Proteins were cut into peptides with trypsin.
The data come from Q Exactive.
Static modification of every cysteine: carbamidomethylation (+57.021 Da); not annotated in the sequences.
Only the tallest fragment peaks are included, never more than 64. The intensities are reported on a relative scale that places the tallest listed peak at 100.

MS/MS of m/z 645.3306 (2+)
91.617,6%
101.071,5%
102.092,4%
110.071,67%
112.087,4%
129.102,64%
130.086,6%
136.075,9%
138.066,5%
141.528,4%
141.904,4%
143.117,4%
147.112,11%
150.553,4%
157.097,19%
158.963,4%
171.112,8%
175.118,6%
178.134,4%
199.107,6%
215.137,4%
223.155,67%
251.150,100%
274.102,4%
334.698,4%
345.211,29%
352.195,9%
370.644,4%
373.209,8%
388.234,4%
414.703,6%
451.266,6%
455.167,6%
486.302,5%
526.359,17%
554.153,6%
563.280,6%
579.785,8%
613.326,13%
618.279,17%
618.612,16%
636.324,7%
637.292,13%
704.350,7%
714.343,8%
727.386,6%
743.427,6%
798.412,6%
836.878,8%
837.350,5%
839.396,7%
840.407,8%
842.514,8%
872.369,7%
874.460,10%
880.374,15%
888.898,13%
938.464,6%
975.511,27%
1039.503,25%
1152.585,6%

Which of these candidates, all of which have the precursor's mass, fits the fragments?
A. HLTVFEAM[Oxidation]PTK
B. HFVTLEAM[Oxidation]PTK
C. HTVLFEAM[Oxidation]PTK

Option A. Matches among the b and y ions: 12 for A, 6 for B and 8 for C.

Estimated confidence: 99%
Peak labels: 147.112 y1, 345.211 y3, 563.280 y5, 839.396 y7, 938.464 y8, 1039.503 y9, 1152.585 y10, 251.150 b2, 352.195 b3, 451.266 b4, 727.386 b6, 798.412 b7, 129.102 y1-H2O, 130.086 y1-NH3, 874.460 y8-CH4SO, 975.511 y9-CH4SO, 223.155 a2, 636.324 parent-H2O²⁺, 171.112 int(PT-CO), 199.107 int(PT), 215.137 int(LT), 110.071 imm H, 840.407 y7 13C